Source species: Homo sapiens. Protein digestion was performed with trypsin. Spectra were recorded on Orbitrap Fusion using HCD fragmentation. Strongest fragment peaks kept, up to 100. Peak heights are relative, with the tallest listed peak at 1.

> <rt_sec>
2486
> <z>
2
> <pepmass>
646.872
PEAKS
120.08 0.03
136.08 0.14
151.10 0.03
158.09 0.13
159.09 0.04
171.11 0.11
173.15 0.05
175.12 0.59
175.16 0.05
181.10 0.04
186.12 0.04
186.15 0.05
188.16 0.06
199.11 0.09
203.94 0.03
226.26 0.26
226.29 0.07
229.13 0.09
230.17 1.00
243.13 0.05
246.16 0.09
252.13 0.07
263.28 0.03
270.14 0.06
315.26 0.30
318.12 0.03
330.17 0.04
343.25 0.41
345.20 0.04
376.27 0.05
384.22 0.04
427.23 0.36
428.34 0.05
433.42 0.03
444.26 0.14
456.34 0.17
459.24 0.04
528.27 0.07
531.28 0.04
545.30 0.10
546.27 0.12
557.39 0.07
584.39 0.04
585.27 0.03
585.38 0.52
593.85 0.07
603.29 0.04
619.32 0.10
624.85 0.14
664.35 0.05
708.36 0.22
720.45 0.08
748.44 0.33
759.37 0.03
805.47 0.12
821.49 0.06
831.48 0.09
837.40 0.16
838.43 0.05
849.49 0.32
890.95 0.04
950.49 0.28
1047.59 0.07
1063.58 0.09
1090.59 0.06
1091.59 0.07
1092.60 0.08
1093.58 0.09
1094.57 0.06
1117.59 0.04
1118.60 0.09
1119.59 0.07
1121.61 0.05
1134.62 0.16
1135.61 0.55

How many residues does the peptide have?
It contains 9 residues.

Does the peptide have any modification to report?
Affirmative: a TMT 6/10/11-plex tag on the N-terminus.

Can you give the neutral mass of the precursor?
The expression (m/z − 1.00728) × 2 evaluates to 1291.729 Da.

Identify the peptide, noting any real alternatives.
[+229.1629]-LLEYTPTAR, almost certain, 99%

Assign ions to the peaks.
Y immonium at 136.08, y1-NH3 at 158.09, int TP-CO at 171.11, y1 at 175.12, int TP-H2O at 181.10, int TP at 199.11, y2-NH3 at 229.13, intact tag at 230.17, int LE at 243.13, y2 at 246.16, int PTA-H2O at 252.13, int PTA at 270.14, a1 at 315.26, y3-NH3 at 330.17, b1 at 343.25, y4-NH3 at 427.23, a2 at 428.34, y4 at 444.26, b2 at 456.34, y5 at 545.30, a3 at 557.39, b3 at 585.38, y6 at 708.36, a4 at 720.45, b4 at 748.44, a5 at 821.49, b5-H2O at 831.48, y7 at 837.40, b5 at 849.49, y8 at 950.49, b7 at 1047.59

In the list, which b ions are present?
b1, b2, b3, b4, b5 and b7.

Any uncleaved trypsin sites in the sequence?
Count: 0.